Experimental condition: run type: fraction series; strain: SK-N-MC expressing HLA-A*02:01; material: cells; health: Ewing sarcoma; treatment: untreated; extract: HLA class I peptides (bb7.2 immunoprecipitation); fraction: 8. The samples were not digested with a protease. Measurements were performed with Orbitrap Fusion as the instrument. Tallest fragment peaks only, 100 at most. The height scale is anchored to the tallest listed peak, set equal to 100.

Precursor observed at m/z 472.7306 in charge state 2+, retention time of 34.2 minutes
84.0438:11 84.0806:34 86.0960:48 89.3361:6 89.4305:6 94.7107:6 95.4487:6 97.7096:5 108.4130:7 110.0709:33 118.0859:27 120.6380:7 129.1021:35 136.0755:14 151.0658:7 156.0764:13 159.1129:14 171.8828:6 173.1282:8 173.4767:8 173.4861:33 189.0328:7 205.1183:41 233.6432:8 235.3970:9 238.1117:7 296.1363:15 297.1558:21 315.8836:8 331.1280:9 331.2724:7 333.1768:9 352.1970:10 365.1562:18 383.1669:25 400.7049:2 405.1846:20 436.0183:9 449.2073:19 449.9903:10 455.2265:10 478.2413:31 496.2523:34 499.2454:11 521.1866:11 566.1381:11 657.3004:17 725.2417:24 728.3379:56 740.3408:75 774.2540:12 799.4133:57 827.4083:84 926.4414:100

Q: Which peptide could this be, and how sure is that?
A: SAHSLPM(ox)SV (prob. 0.99)

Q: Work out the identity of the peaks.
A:
imm L/I	86.0960
imm H	110.0709
y1	118.0859
y2	205.1183
b3	296.1363
b6(2+)	297.1558
b4-H2O	365.1562
b4	383.1669
b8-H2O(2+)	405.1846
y4	449.2073
b5-H2O	478.2413
b5	496.2523
b7	740.3408
Likely also present: TLHSAM(ox)AVV [z=2] - b3 352.1970, b6 657.3004, b7 728.3379, b8 827.4083